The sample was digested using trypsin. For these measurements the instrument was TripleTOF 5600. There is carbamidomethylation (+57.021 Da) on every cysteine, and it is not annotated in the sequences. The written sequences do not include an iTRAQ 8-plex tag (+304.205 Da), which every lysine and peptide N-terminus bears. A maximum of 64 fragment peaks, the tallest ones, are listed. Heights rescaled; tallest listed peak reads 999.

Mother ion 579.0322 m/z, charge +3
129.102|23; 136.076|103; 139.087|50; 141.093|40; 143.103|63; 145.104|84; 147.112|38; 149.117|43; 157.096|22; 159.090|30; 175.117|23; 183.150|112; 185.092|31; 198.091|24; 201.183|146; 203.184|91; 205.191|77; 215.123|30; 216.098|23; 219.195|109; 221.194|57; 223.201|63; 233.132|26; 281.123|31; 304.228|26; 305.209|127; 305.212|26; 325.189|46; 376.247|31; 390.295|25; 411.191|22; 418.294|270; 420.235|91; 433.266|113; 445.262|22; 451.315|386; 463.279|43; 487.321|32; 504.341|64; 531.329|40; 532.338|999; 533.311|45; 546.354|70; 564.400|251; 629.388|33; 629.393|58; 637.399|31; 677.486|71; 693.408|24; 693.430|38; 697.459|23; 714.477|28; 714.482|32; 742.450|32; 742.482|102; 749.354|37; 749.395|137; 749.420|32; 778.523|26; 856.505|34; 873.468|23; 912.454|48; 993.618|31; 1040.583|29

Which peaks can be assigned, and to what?
- y1 +K, 451.315
- y2 +L, 564.400
- y3 +L, 677.486
- y4 +T, 778.523
- y6 +NT, 993.618
- b1 +L, 418.294
- b2 +N, 532.338
- b3 +P, 629.393
- b4 +I, 742.482
- b5 +N, 856.505
- b7-H2O, 1040.583
- a1, 390.295
- a2, 504.341
- a4, 714.477
- int. NT, 216.098
- cleaved tag, 305.212

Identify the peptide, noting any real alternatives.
{"LNPINTTLLK": "99%"}

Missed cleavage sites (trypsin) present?
Zero.

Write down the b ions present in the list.
b1, b2, b3, b4 and b5.

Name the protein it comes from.
N-myc downstream-regulated gene 3 protein (NDRG3, A0ABI8ADY8), residues 277 to 286.

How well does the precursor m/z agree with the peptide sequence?
The mass error is -6.7 ppm, as the calculated m/z is 579.0361.